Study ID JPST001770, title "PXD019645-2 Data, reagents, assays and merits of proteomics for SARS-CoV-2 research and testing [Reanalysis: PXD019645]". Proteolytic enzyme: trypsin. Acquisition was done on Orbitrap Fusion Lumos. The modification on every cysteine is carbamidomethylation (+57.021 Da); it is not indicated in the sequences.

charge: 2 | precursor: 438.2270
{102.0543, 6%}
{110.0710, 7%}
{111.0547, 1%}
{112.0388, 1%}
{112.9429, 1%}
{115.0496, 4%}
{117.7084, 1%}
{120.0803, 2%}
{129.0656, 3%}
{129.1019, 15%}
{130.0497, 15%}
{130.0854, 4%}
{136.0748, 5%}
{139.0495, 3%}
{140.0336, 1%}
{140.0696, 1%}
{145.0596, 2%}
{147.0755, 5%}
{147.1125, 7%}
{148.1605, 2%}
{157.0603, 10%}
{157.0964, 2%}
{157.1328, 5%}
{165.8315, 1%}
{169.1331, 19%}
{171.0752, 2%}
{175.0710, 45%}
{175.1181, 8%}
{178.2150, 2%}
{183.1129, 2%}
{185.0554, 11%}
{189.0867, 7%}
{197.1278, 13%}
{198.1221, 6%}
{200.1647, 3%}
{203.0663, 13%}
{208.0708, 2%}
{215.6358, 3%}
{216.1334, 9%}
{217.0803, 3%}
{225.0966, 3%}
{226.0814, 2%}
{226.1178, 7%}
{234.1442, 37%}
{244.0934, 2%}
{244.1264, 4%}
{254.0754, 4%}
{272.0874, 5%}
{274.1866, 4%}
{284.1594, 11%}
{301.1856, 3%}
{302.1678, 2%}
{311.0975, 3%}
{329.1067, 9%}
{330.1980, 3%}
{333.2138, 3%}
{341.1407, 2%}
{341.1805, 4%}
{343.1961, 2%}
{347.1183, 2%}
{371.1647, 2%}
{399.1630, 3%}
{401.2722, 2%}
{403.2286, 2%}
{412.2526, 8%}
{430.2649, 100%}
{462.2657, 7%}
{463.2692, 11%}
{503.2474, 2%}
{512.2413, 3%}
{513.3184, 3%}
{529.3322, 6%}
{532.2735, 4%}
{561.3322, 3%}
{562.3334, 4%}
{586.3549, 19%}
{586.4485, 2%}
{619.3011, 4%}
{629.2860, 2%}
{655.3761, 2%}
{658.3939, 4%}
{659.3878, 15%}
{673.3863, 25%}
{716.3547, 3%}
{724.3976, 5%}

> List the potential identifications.
DSSGVPVSK
Posterior probability: 99%

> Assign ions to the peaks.
y4 at 430.26 | a2 at 175.07 | y2 at 234.14 | y7 at 673.39 | y6 at 586.35 | int VP-CO at 169.13 | y1-H2O at 129.10 | int VP at 197.13 | b2 at 203.07 | int PVS at 284.16 | b2-H2O at 185.06 | b4-H2O at 329.11 | y2-H2O at 216.13 | y4-H2O at 412.25 | y1 at 147.11 | int SGV-H2O at 226.12 | y5 at 529.33 | b3-H2O at 272.09 | int SGVP at 341.18 | y1-NH3 at 130.09 | int SGV at 244.13 | y3 at 333.21 | y4++ at 215.64 | int SG at 145.06 | y7-H2O at 655.38 | b4 at 347.12 | int GV at 157.10